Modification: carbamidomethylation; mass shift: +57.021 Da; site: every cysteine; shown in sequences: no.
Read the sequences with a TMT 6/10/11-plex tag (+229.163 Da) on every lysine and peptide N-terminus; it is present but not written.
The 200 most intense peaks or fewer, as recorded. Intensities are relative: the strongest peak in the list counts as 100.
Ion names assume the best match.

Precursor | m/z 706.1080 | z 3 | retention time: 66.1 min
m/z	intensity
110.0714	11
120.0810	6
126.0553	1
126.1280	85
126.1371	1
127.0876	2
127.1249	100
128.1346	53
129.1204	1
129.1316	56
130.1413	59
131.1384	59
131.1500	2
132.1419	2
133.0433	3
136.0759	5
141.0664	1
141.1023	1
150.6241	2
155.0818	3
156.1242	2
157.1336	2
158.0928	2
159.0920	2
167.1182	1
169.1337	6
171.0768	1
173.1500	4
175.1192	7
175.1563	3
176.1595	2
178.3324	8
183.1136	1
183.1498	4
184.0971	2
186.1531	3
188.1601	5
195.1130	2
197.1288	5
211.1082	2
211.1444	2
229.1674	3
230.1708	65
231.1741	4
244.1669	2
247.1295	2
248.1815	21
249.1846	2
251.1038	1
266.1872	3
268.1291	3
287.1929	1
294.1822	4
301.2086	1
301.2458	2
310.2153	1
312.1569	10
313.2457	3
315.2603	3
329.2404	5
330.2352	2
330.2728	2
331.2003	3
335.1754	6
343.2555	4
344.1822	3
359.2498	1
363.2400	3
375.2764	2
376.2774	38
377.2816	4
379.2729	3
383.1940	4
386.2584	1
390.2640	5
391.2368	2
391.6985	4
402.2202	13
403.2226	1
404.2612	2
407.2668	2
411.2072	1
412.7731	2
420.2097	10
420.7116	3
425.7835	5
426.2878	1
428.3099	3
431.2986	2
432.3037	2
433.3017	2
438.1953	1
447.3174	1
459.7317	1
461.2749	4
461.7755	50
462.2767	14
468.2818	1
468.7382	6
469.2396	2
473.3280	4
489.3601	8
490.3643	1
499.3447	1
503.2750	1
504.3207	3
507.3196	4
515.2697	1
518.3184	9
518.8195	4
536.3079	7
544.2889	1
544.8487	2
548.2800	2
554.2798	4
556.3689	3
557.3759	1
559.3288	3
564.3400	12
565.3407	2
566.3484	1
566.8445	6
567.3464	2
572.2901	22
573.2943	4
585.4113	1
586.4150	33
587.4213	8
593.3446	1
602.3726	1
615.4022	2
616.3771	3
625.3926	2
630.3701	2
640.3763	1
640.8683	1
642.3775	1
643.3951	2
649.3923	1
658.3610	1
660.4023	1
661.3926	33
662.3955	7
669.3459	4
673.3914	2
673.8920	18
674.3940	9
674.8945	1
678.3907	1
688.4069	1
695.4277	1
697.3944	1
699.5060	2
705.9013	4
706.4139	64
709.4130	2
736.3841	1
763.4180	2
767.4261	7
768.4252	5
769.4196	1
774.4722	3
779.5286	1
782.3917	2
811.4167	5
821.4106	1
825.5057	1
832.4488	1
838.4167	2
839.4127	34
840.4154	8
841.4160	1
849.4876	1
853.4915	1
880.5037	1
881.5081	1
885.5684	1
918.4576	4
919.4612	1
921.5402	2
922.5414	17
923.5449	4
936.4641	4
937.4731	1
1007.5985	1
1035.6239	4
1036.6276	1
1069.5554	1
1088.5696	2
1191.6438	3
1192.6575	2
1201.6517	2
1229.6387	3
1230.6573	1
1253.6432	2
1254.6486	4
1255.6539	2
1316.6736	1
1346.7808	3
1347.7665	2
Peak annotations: reporter (126.1280), reporter (127.1249), reporter (128.1346), reporter (129.1316), reporter (130.1413), reporter (131.1384), reporter (131.1500), reporter M+1 (132.1419), immonium Y (136.0759), whole tag (230.1708), whole tag M+1 (231.1741), int(LPV) (310.2153), int(PVD) (312.1569), y1-NH3 (359.2498), y1 (376.2774), y1 M+1 (377.2816), int(PVDA) (383.1940), b3 2+ (404.2612), b4 2+ (461.7755), b4 2+ M+1 (462.2767), y2 (489.3601), y2 M+1 (490.3643), b5 2+ (518.3184), b5 2+ M+1 (518.8195), b6 2+ (566.8445), b6 2+ M+1 (567.3464), y3 (586.4150), y3 M+1 (587.4213), b7 2+ (616.3771), b8 2+ (673.8920), b8 2+ M+1 (674.3940), b8 2+ M+2 (674.8945), y4 (699.5060), b9 2+ (709.4130), a3 (779.5286), y6 (885.5684), b4 (922.5414), b4 M+1 (923.5449), b5 (1035.6239), b5 M+1 (1036.6276), b8 (1346.7808)
Peptide: KGYDLPVDAIPIK
P(correct): 99%
PTMs: only the fixed ones
Chemical formula: C91[13C]12H169N18[15N]3O25
Calculated mass: 2115.2912 Da
Mass error: +5.2 ppm
Cleavages seen: 10 of 12
Protein: Nebulin (NEB, P20929)
Residues: 2525-2537

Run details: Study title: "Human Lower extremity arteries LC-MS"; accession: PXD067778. The biological source of the sample is Homo sapiens. Sample conditions: material: lower extremity artery. Proteins were proteolysed with trypsin. Instrument and fragmentation method: TripleTOF 5600, HCD.